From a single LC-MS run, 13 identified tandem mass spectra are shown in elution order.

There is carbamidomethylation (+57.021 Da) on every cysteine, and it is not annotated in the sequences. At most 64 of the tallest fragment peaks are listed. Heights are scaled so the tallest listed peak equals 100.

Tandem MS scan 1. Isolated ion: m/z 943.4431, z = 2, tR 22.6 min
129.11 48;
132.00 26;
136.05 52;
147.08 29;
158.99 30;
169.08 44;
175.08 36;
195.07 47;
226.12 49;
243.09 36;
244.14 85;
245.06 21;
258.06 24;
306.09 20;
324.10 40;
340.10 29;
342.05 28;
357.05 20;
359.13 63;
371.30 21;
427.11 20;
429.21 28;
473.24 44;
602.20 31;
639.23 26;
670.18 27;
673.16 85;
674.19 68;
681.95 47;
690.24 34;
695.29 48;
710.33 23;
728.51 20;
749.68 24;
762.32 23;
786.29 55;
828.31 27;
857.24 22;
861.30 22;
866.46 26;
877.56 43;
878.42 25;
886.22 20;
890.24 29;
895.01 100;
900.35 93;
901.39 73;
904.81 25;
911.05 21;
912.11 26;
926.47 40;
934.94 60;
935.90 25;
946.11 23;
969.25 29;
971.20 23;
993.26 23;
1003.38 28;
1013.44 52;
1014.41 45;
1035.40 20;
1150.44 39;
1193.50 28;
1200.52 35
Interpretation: NQNNSEWINIAENPSR (confidence 99%)
Assignments:
158.99	imm W
175.08	y1
243.09	b2
340.10	b3-NH3
342.05	y3-NH3
357.05	b3
359.13	y3
473.24	y4
602.20	y5
670.18	b6-NH3
673.16	y6
786.29	y7
900.35	y8
969.25	b8-NH3
1013.44	y9

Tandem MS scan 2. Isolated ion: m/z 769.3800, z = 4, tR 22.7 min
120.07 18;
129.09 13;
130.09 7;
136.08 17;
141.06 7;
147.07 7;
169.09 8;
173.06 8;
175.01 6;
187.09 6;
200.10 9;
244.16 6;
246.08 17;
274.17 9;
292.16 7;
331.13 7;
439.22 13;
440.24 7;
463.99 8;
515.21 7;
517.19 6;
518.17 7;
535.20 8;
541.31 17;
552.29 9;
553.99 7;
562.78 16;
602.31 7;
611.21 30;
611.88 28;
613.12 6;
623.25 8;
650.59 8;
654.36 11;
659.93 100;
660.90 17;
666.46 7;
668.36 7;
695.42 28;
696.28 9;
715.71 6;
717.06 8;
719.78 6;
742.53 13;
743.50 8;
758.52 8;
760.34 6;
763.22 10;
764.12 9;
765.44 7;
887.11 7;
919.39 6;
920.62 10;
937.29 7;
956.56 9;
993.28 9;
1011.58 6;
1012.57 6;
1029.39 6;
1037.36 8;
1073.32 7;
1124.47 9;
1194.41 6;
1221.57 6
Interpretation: TAAQYPGTGTVFYQTVAPPPTTQHQADAR (confidence 90%)
Assignments:
120.07	imm F
136.08	imm Y
173.06	b2
175.01	y1
244.16	b3
246.08	y2
517.19	b5-H2O
518.17	b5-NH3
535.20	b5
562.78	y10²⁺
611.21	y11²⁺
659.93	y12²⁺
695.42	y13²⁺
1029.39	b11-H2O
1124.47	y10
1194.41	b12
1221.57	y11

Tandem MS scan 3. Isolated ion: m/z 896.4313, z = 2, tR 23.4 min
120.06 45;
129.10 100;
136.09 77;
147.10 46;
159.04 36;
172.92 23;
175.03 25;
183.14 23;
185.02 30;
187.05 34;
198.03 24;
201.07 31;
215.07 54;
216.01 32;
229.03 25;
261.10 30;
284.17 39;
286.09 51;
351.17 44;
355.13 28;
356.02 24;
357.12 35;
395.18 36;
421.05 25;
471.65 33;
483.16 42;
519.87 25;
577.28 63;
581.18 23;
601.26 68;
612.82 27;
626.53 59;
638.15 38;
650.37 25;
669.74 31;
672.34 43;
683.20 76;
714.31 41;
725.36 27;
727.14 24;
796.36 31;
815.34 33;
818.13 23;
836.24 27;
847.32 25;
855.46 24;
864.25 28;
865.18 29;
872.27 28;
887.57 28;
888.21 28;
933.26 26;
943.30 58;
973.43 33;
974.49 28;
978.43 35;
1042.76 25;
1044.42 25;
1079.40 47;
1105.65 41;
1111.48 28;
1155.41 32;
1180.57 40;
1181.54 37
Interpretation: VDAFGEEATFELGAAHK (confidence 99%)
Assignments:
120.06	imm F
129.10	y1-H2O
147.10	y1
187.05	a2
198.03	b2-NH3
215.07	b2
284.17	y2
286.09	b3
355.13	y3
483.16	y5
601.26	b6-H2O
725.36	y7
855.46	y8-NH3
887.57	precursor-H2O²⁺
973.43	y9
1044.42	y10

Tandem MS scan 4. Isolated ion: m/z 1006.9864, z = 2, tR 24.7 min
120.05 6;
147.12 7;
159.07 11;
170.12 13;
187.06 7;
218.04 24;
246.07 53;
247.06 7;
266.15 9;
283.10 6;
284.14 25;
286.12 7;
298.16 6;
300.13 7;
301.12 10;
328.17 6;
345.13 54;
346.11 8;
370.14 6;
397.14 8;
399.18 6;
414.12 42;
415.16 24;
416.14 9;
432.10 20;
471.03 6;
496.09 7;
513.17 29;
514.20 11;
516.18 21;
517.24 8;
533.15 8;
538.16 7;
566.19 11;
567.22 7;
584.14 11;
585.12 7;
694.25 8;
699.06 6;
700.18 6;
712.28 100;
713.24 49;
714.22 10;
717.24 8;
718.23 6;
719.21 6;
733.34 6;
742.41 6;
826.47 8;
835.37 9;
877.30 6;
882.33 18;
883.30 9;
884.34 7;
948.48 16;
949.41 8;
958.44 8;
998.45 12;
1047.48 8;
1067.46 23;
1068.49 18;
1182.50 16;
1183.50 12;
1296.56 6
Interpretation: AGAFSCDGSLVATGSVDASIK (confidence 90%)
Assignments:
120.05	imm F
147.12	y1
516.18	y5-NH3
517.24	y5-NH3 M+1
533.15	y5
566.19	a6
835.37	b9-H2O
877.30	y9
948.48	y10
949.41	y10 M+1

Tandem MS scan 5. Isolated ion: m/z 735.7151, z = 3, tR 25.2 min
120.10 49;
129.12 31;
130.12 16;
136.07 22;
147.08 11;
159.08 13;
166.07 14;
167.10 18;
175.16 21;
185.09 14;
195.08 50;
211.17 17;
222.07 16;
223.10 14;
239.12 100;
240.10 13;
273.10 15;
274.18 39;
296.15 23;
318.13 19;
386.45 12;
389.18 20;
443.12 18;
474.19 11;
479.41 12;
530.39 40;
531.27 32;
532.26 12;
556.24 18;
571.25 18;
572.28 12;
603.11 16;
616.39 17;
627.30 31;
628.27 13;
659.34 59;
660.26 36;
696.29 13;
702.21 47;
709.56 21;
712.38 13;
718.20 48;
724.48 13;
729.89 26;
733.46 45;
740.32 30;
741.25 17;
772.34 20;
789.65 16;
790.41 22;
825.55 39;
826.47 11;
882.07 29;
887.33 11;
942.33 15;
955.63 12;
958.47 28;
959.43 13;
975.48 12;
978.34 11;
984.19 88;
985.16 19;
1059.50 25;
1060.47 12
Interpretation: THGFLALFSGDTGEIKQEVR (confidence 99%)
Assignments:
120.10	imm F
175.16	y1
211.17	a2
222.07	b4²⁺ or b2-NH3
239.12	b2
274.18	y2
296.15	b3
443.12	b4
530.39	y9²⁺
531.27	y4
532.26	y4 M+1
556.24	b5
616.39	y11²⁺
627.30	b6
628.27	b6 M+1
659.34	y5
702.21	y19³⁺
712.38	a7
724.48	y13-H2O²⁺
729.89	precursor-H2O³⁺
733.46	y13²⁺
740.32	b7
741.25	b7 M+1
772.34	y6
825.55	y15²⁺
882.07	y16²⁺
887.33	b8
955.63	y17²⁺
958.47	y8
959.43	y8 M+1
984.19	y18²⁺
1059.50	y9
1060.47	y9 M+1

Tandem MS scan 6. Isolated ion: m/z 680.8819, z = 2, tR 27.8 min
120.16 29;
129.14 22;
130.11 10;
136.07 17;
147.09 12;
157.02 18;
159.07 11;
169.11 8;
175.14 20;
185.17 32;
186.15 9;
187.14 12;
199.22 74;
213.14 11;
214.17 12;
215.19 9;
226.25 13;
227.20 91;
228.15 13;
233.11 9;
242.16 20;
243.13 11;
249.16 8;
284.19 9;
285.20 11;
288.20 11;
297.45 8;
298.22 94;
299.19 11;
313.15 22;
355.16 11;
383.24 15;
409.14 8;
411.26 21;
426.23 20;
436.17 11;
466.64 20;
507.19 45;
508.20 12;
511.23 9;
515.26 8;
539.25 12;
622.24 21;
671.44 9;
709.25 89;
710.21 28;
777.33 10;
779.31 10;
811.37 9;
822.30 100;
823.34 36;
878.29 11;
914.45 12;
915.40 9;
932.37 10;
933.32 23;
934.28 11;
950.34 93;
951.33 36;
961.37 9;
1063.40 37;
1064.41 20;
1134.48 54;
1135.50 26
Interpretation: LLALQLSDANFR (confidence 99%)
Assignments:
120.16	imm F
157.02	y1-H2O
175.14	y1
199.22	a2
227.20	b2
298.22	b3
355.16	y6²⁺
383.24	a4
411.26	b4
436.17	y3
507.19	y4
508.20	y4 M+1
511.23	a5
539.25	b5
622.24	y5
709.25	y6
710.21	y6 M+1
822.30	y7
823.34	y7 M+1
932.37	y8-H2O
950.34	y8
951.33	y8 M+1
1063.40	y9
1064.41	y9 M+1
1134.48	y10
1135.50	y10 M+1

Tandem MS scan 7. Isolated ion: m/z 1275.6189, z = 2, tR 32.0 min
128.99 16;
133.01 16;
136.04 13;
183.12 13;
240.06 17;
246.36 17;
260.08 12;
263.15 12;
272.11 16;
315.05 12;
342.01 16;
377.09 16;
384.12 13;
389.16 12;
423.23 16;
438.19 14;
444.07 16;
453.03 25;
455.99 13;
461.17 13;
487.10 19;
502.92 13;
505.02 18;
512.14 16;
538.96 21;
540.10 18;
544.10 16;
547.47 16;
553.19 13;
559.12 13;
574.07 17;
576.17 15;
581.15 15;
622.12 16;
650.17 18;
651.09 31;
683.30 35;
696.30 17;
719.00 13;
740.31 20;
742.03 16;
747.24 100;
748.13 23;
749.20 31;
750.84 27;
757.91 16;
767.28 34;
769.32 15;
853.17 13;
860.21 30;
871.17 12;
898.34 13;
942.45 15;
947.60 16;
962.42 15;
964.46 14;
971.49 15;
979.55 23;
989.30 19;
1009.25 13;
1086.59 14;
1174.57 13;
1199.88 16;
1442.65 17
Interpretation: VYCESQPMLPLGLSDIPGEAM(ox)VK (confidence 90%)
Assignments:
128.99	y1-H2O
136.04	imm Y
263.15	b2
423.23	b3
576.17	y5-NH3
650.17	y6
747.24	y7
748.13	y7 M+1
749.20	b6-H2O
767.28	b6
860.21	y8
1442.65	y14

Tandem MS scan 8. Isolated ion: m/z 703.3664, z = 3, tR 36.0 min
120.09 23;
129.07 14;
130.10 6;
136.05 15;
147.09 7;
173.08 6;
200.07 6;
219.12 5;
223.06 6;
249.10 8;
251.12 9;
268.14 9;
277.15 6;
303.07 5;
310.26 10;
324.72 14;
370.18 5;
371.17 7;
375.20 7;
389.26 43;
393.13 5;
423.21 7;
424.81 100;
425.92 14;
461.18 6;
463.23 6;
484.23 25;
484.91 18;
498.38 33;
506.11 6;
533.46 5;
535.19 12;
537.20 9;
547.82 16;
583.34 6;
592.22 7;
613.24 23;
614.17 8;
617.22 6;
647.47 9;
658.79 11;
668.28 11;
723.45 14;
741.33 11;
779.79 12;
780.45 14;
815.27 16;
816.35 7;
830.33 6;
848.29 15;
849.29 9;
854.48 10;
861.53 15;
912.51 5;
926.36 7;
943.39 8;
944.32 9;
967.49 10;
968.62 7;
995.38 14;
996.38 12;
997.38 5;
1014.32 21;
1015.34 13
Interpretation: HIFHLEAFVAQFMNIYK (confidence 99%)
Assignments:
120.09	imm F
129.07	y1-H2O
136.05	imm Y
147.09	y1
223.06	a2
251.12	b2
268.14	b4²⁺
324.72	b5²⁺
370.18	a3
389.26	b6²⁺ or b10³⁺
423.21	y3
424.81	b7²⁺
498.38	b8²⁺
535.19	b4
537.20	y4
547.82	b9²⁺
583.34	b10²⁺
647.47	b11²⁺
668.28	y5
815.27	y6
816.35	y6 M+1
830.33	b7-H2O
848.29	b7
849.29	b7 M+1
926.36	y7-NH3
943.39	y7
995.38	b8
1014.32	y8
1015.34	y8 M+1

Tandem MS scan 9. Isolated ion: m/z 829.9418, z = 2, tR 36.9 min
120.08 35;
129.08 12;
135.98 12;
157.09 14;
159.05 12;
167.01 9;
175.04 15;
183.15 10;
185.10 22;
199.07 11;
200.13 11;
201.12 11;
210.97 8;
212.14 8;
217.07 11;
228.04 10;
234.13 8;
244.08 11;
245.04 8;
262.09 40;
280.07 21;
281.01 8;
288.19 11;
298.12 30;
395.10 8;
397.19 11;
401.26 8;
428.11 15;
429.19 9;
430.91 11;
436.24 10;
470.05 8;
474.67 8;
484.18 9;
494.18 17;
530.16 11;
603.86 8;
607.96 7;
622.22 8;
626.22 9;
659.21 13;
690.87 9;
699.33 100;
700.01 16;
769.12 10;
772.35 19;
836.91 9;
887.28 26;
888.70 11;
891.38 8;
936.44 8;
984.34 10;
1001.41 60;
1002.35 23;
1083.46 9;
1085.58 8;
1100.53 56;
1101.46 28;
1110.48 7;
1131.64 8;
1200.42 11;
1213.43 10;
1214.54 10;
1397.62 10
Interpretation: FNPSIVNDLEEILR (confidence 99%)
Assignments:
157.09	y1-H2O
175.04	y1
234.13	a2
244.08	b2-H2O
262.09	b2
288.19	y2
401.26	y3
428.11	b4-H2O
530.16	y4
659.21	y5
699.33	y12²⁺
772.35	y6
887.28	b8
1001.41	y8
1002.35	y8 M+1
1083.46	y9-NH3
1100.53	y9
1101.46	y9 M+1
1397.62	y12

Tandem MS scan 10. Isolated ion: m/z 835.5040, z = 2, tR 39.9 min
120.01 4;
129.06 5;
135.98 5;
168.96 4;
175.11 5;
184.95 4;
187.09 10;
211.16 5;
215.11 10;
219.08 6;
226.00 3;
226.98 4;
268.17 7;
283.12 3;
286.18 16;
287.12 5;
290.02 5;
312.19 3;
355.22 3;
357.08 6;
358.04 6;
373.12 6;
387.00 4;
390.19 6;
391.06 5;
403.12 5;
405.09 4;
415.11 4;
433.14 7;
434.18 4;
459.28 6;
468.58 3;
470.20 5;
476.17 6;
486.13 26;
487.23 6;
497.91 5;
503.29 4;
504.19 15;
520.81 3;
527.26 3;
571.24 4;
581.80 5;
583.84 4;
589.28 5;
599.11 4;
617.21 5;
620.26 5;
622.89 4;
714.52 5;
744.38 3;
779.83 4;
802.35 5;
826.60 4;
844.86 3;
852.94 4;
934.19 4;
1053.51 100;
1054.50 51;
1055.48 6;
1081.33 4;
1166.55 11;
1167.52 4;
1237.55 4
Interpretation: TLAFAIPIVQLLSQR (confidence 99%)
Assignments:
120.01	imm F
175.11	y1
187.09	a2
215.11	b2
268.17	b3-H2O
286.18	b3
373.12	y3-NH3
390.19	y3
405.09	a4
415.11	b4-H2O
433.14	b4
476.17	a5
486.13	b5-H2O or y4-NH3
503.29	y4
504.19	b5
589.28	a6
617.21	b6
714.52	b7
744.38	y6
1053.51	y9
1166.55	y10
1237.55	y11

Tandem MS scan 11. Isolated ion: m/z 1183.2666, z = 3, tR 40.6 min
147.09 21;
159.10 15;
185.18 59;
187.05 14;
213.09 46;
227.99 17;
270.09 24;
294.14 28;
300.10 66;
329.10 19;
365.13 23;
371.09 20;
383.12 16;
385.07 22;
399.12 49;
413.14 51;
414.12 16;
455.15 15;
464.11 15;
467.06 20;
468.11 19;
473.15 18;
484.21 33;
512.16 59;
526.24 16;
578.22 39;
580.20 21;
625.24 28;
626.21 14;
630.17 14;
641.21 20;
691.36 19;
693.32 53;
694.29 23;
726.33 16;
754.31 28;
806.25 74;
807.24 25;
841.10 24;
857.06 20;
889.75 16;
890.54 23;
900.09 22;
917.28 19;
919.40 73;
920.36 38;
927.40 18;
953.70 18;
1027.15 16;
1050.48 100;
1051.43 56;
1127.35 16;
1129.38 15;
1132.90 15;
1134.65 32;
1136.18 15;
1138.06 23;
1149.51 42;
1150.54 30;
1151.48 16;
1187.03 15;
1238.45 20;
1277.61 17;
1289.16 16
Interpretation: VLGELLESMTSINHATTWSEAQVMLLDNVAFK (confidence 99%)
Assignments:
147.09	y1
159.10	imm W
185.18	a2
213.09	b2
270.09	b3
294.14	y2
365.13	y3
371.09	a4
399.12	b4
464.11	y4
484.21	a5
512.16	b5
578.22	y5
625.24	b6
626.21	b6 M+1
693.32	y6
694.29	y6 M+1
726.33	a7
754.31	b7
806.25	y7
807.24	y7 M+1
890.54	b17-H2O²⁺
919.40	y8
920.36	y8 M+1
1050.48	y9
1051.43	y9 M+1
1136.18	b21²⁺
1138.06	y20²⁺
1149.51	y10
1150.54	y10 M+1
1238.45	y22²⁺
1277.61	y11

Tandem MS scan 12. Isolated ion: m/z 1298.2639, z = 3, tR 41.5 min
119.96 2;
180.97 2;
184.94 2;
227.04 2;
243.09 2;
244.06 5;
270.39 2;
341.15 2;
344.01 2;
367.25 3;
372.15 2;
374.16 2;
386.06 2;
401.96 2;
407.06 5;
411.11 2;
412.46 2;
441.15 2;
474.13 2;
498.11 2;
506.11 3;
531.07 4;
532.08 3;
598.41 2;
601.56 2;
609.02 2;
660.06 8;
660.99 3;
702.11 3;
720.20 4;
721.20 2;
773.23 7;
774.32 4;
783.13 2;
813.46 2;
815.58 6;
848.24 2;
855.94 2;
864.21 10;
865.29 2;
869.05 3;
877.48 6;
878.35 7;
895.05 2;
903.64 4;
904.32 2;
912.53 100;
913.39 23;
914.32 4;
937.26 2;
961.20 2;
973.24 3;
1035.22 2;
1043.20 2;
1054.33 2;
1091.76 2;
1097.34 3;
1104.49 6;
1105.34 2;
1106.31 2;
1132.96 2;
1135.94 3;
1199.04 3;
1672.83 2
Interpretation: (ac)-MDIEELFDCFDEVTPSVPPPALNQEEKPSGSSASK (confidence 90%)
Assignments:
119.96	imm F
401.96	b3
531.07	b4
660.06	b5
660.99	b5 M+1
720.20	y8
721.20	y8 M+1
773.23	b6
774.32	b6 M+1
815.58	y16²⁺
864.21	y17²⁺
912.53	y18²⁺
1104.49	y22²⁺

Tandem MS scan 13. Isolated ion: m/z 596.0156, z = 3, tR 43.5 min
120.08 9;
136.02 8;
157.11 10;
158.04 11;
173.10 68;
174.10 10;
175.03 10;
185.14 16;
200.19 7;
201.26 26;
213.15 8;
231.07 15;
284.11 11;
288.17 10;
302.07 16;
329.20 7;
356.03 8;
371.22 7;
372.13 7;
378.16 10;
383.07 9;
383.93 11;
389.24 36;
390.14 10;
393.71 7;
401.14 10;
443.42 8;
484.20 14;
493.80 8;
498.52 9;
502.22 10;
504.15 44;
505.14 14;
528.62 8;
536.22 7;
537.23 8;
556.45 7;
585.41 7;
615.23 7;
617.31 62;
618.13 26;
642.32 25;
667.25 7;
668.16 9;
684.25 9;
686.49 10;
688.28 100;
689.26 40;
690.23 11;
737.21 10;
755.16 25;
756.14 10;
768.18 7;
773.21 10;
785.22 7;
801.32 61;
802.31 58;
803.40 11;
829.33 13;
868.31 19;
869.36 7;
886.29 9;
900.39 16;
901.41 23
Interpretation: TVTEALSALVIALDTLR (confidence 99%)
Assignments:
157.11	y1-H2O
158.04	y1-NH3
173.10	a2
284.11	b3-H2O
288.17	y2
302.07	b3
371.22	y3-H2O
378.16	b8-H2O²⁺
389.24	y3
390.14	y3 M+1
401.14	y7²⁺
484.20	b5-H2O or b10-H2O²⁺
502.22	b5
504.15	y4
505.14	y4 M+1
585.41	b12²⁺
615.23	b6
617.31	y5
618.13	y5 M+1
684.25	b7-H2O
688.28	y6
689.26	y6 M+1
773.21	b8
801.32	y7
886.29	b9
900.39	y8

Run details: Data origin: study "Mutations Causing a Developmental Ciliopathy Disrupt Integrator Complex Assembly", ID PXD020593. The study covers Drosophila melanogaster and Homo sapiens. Conditions of this sample: strain: S2. The peptides result from digestion with trypsin. These spectra were measured on Orbitrap Fusion. Fragment m/z values are accurate only to about 0.5.